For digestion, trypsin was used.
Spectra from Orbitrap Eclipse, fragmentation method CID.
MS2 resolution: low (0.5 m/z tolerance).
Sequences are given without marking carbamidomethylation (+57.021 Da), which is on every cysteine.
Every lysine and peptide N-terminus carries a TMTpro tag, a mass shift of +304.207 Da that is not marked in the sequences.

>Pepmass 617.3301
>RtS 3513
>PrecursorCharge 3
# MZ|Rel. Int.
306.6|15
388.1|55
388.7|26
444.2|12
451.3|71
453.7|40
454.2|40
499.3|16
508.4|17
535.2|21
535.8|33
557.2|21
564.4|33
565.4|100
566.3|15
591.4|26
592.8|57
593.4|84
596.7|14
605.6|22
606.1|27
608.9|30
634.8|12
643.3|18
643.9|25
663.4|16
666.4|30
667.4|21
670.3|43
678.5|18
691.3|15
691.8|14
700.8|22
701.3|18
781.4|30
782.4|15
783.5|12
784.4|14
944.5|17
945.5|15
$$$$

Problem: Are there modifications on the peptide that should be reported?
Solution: None.

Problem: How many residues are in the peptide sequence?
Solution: A total of 10 residues.

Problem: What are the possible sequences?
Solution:
#1 GHLYMYDTNK 0.99

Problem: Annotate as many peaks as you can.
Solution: 451.3 is y1, 565.4 is y2, 666.4 is y3, 781.4 is y4, 944.5 is y5, 499.3 is b2, 306.6 is b3²⁺, 388.1 is b4²⁺, 453.7 is b5²⁺, 535.8 is b6²⁺, 592.8 is b7²⁺, 643.3 is b8²⁺, 700.8 is b9²⁺, 691.3 is b9-H2O²⁺, 566.3 is y2+i, 782.4 is y4+i

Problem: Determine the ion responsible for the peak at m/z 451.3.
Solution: m/z 451.3: y1, the last residue (K), charge 1+.

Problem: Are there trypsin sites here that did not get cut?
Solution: No missed cleavages.

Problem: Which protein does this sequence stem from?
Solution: Uncharacterized protein (KY5_6404c, A0A291QIL1), residues 34 to 43.